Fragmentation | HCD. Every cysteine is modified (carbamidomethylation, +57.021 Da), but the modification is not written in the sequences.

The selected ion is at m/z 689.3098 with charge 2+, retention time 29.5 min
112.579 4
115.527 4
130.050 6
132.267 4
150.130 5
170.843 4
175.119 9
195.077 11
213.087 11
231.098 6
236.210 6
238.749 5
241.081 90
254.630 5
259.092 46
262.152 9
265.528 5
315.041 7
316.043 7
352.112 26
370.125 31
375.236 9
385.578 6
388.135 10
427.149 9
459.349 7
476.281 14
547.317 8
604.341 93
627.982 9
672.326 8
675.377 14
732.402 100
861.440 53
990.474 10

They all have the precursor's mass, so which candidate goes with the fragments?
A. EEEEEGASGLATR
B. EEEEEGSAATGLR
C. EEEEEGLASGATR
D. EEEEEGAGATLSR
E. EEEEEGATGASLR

Choice D (EEEEEGAGATLSR).

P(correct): 0.99
Fragment matches: 175.12 is y1 | 262.15 is y2 | 375.24 is y3 | 476.28 is y4 | 547.32 is y5 | 604.34 is y6 | 675.38 is y7 | 732.40 is y8 | 861.44 is y9 | 990.47 is y10 | 259.09 is b2 | 388.14 is b3 | 241.08 is b2-18 | 370.13 is b3-18 | 231.10 is a2